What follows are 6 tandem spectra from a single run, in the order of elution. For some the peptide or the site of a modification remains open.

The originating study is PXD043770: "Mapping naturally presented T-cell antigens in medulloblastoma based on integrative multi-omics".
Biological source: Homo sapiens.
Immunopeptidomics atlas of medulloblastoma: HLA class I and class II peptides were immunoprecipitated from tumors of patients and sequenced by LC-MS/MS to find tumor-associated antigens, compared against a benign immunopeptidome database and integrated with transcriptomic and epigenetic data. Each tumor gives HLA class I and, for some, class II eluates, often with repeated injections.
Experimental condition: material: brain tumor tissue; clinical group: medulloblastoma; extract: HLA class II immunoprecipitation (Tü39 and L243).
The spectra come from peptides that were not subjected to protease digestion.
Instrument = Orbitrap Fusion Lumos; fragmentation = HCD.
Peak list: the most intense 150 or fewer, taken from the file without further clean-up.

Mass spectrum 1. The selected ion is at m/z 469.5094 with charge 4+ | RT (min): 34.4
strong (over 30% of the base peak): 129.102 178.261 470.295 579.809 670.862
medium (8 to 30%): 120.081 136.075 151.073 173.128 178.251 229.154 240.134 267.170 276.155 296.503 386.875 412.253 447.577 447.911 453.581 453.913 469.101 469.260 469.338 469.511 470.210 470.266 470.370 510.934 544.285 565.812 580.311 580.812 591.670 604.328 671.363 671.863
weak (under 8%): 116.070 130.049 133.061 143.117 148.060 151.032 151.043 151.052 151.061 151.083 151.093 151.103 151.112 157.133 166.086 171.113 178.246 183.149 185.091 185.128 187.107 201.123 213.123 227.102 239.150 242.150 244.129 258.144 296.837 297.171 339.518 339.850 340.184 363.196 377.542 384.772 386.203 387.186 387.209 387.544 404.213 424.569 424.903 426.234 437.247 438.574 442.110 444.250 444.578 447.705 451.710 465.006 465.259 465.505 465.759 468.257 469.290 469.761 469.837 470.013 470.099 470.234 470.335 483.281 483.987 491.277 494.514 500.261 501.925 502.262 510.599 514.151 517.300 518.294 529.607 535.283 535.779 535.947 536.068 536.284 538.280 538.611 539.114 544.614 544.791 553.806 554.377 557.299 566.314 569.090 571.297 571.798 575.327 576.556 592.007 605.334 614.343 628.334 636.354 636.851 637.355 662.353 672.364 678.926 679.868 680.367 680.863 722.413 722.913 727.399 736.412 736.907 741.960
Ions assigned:
- 120.081: b2-NH3++
- 130.049: y1-H2O
- 148.060: y1
- 239.150: b2-NH3
- 258.144: y2-H2O
- 276.155: y2
- 296.503: b7+++
- 296.837: b7+++ iso1
- 297.171: b7+++ iso2
- 339.518: b8+++
- 339.850: b8+++ iso1
- 340.184: b8+++ iso2
- 363.196: b9+++
- 386.203: y3-H2O
- 386.875: b10+++
- 387.186: y3-NH3
- 387.209: b10+++ iso1
- 387.544: b10+++ iso2
- 404.213: y3
- 424.569: b11+++
- 424.903: b11+++ iso1
- 444.250: b7++
- 453.581: b12+++
- 453.913: b12+++ iso1
- 465.006: precursor-H2O++++
- 469.511: precursor++++
- 469.761: precursor++++ iso1
- 470.013: precursor++++ iso2
- 491.277: b13+++
- 500.261: b8-NH3++
- 517.300: y4
- 535.283: b9-H2O++
- 535.779: b9-NH3++
- 536.284: b9-NH3++ iso1
- 544.285: b9++
- 544.791: b9++ iso1
- 571.297: b10-NH3++
- 571.798: b10-NH3++ iso1
- 579.809: b10++
- 580.311: b10++ iso1
- 580.812: b10++ iso2
- 604.328: y5
- 605.334: y5 iso1
- 636.354: b11++
- 636.851: b11++ iso1
- 637.355: b11++ iso2
- 670.862: b12-H2O++
- 671.363: b12-H2O++ iso1
- 671.863: b12-H2O++ iso2
- 672.364: b12-H2O++ iso3
- 679.868: b12++
- 727.399: b13-H2O++
- 736.412: b13++
- 736.907: b13++ iso1
Likeliest peptide: VRGRRFDEAALSIQKE
Probability: 0.95
Other possibilities: -
Bond coverage: 9 of 15 | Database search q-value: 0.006 | Neutral mass: 1874.008 Da

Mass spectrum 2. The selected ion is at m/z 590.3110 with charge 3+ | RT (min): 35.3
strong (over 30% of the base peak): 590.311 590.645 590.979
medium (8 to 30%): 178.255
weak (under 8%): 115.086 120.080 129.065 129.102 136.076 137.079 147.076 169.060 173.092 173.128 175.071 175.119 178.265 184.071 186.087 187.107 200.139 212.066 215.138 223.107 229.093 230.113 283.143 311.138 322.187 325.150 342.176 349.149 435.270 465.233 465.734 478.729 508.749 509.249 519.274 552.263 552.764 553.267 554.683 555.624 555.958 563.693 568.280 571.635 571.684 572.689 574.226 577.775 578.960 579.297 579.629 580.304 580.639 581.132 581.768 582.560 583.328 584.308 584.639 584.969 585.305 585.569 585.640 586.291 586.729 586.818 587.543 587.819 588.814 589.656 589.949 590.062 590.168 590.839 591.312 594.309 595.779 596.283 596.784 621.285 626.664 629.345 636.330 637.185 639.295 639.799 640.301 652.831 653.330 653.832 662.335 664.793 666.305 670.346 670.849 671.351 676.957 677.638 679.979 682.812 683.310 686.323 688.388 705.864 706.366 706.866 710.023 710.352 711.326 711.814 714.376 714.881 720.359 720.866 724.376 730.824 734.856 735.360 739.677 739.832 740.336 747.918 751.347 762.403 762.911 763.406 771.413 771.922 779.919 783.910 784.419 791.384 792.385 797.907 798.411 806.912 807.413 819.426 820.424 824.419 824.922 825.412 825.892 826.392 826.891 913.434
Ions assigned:
- 120.080: immonium F
- 136.076: immonium Y
- 137.079: immonium Y iso1
- 175.119: y1
- 212.066: b2-NH3
- 229.093: b2
- 322.187: y2
- 325.150: b3-NH3
- 342.176: b3
- 435.270: y3
- 519.274: y9++
- 584.308: precursor-H2O+++
- 584.639: precursor-NH3+++
- 584.969: precursor-NH3+++ iso1
- 585.305: precursor-NH3+++ iso2
- 585.640: precursor-NH3+++ iso3
- 590.311: precursor+++
- 590.645: precursor+++ iso1
- 590.979: precursor+++ iso2
- 591.312: precursor+++ iso3
- 670.346: y11-NH3++
- 670.849: y11-NH3++ iso1
- 671.351: y11-NH3++ iso2
- 688.388: y5-NH3
- 705.864: y12-NH3++
- 706.366: y12-NH3++ iso1
- 706.866: y12-NH3++ iso2
- 714.376: y12++
- 714.881: y12++ iso1
- 724.376: b13++
- 762.403: y13-NH3++
- 762.911: y13-NH3++ iso1
- 763.406: y13-NH3++ iso2
- 797.907: b14++
- 798.411: b14++ iso1
- 819.426: y14-NH3++
Likeliest peptide: NNIAYRSSSANRLFR
Probability: 0.95
Other possibilities: -
Bond coverage: 6 of 14 | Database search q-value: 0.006 | Neutral mass: 1767.911 Da

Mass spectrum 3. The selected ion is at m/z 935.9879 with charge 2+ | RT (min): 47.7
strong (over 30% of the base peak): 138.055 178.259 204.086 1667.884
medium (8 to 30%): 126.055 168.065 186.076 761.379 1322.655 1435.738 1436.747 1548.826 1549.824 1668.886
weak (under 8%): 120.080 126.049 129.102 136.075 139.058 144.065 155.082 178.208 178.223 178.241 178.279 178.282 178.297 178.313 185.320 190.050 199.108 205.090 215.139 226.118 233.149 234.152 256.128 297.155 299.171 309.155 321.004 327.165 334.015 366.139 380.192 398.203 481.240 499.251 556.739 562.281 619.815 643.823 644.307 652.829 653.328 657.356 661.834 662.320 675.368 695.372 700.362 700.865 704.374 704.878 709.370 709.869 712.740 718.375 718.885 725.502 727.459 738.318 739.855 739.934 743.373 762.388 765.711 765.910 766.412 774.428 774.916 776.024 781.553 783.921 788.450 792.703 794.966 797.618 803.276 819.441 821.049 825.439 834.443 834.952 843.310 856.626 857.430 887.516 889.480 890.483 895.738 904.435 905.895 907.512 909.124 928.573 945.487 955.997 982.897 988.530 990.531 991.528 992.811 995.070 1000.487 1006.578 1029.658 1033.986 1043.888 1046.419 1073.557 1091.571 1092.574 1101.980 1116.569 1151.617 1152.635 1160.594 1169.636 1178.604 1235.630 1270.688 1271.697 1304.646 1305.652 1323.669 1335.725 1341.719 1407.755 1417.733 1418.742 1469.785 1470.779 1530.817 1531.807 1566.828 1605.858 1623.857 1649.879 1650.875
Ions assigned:
- 136.075: immonium Y
- 299.171: b4
- 481.240: b6-H2O
- 499.251: b6
- 825.439: b17-H2O++
- 834.443: b17++
- 834.952: b17++ iso1
- 945.487: y10
- 1304.646: b14
- 1305.652: b14 iso1
- 1417.733: b15
- 1418.742: b15 iso1
- 1530.817: b16
- 1649.879: b17-H2O
- 1650.875: b17-H2O iso1
- 1667.884: b17
- 1668.886: b17 iso1
Likeliest peptide: IGGAAELVSQTGYGILHGAG
Probability: 0.30
Other possibilities: -
Neutral mass: 1869.961 Da

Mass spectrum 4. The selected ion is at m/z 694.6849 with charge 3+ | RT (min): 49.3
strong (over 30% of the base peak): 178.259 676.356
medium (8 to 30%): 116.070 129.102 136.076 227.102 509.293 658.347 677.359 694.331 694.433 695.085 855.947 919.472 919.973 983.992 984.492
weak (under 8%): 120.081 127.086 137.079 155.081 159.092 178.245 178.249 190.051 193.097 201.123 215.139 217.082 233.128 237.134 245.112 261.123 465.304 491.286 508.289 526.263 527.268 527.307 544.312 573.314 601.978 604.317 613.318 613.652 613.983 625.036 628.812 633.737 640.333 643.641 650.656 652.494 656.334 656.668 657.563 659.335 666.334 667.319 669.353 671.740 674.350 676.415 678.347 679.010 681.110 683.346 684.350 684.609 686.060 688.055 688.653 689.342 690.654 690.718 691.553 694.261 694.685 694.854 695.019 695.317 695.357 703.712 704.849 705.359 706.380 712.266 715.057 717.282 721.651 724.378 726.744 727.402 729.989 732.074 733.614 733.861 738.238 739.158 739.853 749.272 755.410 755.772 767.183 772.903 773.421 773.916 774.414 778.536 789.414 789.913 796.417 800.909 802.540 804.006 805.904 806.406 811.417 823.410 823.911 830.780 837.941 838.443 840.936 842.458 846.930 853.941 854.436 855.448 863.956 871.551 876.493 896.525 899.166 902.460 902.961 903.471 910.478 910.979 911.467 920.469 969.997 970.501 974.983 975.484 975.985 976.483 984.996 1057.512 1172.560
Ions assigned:
- 116.070: y1
- 136.076: immonium Y
- 137.079: immonium Y iso1
- 159.092: immonium W
- 227.102: y2-H2O
- 233.128: a2
- 245.112: y2
- 261.123: b2
- 640.333: y17+++
- 656.334: b6-H2O
- 674.350: b6
- 694.685: precursor+++
- 695.019: precursor+++ iso1
- 704.849: y12++
- 755.410: b7-H2O
- 773.421: b7
- 805.904: b14++
- 806.406: b14++ iso1
- 846.930: b15-NH3++
- 855.448: b15++
- 855.947: b15++ iso1
- 902.460: y16-H2O++
- 902.961: y16-H2O++ iso1
- 910.478: b8
- 911.467: y16++
- 919.472: b16++
- 919.973: b16++ iso1
- 920.469: b16++ iso2
- 974.983: b17-H2O++
- 975.484: b17-NH3++
- 975.985: b17-NH3++ iso1
- 976.483: b17-NH3++ iso2
- 983.992: b17++
- 984.492: b17++ iso1
- 984.996: b17++ iso2
- 1172.560: y10
Likeliest peptide: YPGKIDVHWTRAGEVQEP
Probability: 0.90
Other possibilities: -
Bond coverage: 9 of 17 | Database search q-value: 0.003 | Neutral mass: 2081.033 Da

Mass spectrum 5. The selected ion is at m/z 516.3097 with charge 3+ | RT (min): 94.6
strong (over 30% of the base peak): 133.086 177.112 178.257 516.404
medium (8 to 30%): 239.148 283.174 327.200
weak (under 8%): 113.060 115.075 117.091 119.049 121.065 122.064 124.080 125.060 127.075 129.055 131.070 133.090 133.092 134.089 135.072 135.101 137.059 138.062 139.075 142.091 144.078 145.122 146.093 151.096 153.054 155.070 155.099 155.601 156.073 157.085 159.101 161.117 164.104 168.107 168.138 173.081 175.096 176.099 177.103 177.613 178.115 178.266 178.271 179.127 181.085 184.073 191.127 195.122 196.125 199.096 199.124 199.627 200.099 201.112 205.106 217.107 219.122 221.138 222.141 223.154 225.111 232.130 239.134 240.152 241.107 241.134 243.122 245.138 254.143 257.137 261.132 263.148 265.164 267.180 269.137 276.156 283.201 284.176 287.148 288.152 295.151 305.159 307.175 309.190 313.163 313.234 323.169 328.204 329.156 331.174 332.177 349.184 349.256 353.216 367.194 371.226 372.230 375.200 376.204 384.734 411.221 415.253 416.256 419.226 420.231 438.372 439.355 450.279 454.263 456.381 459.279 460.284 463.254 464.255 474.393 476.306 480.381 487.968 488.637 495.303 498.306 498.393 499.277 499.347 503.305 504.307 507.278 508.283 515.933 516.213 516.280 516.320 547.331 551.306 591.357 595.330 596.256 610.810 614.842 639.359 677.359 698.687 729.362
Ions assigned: none made
Likeliest peptide: unknown
Neutral mass: 1545.907 Da

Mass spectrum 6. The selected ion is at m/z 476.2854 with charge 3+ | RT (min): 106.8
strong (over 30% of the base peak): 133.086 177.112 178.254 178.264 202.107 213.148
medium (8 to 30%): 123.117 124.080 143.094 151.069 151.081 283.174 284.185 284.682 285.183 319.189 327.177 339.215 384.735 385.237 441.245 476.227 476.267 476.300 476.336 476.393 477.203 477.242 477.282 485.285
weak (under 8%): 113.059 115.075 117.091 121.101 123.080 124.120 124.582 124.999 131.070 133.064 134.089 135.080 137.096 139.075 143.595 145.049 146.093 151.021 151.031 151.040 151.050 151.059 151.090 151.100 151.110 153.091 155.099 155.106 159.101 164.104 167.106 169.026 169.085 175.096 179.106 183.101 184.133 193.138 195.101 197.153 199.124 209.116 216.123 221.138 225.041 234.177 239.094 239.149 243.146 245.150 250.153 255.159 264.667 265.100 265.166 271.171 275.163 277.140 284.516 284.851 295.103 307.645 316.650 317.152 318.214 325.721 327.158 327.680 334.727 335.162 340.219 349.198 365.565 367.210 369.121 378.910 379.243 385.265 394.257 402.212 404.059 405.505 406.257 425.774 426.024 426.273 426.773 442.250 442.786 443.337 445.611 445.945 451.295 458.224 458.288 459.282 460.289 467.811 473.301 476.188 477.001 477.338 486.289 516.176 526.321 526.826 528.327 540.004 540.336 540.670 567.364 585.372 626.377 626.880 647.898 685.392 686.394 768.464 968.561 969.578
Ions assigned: none made
Likeliest peptide: none found
Neutral mass: 1425.834 Da